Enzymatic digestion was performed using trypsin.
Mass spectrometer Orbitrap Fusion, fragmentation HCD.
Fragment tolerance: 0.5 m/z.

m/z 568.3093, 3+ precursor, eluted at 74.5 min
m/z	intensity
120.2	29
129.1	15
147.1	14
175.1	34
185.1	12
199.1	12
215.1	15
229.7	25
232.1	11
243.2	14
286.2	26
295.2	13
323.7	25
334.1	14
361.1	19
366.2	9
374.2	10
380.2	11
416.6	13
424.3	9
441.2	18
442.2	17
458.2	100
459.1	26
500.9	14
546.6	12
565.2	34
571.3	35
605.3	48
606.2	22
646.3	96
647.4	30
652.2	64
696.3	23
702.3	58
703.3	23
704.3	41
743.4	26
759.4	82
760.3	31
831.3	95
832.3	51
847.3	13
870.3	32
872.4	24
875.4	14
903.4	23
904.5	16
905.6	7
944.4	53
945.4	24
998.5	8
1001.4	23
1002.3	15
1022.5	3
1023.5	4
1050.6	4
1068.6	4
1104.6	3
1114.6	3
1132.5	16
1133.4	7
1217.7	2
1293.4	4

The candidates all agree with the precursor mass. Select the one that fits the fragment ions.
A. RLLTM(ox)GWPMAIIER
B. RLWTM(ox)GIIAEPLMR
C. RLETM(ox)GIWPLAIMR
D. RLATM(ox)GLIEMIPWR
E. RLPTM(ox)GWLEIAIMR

D

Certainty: confident, 99%
Labelled peaks: [(458.2, "y3"), (646.3, "b6"), (831.3, "y6"), (759.4, "b7"), (702.3, "y5"), (944.4, "y7"), (832.3, "y6 13C"), (571.3, "y4"), (175.1, "y1"), (760.3, "b7 13C"), (647.4, "b6 13C"), (286.2, "y4²⁺ or b5-H2O²⁺"), (459.1, "y3 13C"), (229.7, "y3²⁺"), (323.7, "b6²⁺"), (945.4, "y7 13C"), (872.4, "b8"), (1001.4, "b9"), (703.3, "y5 13C"), (361.1, "y2"), (441.2, "y3-NH3"), (1132.5, "b10"), (1002.3, "b9 13C"), (129.1, "a1"), (295.2, "b5²⁺"), (380.2, "b7²⁺"), (424.3, "b4-H2O"), (1133.4, "b10 13C"), (1104.6, "a10")]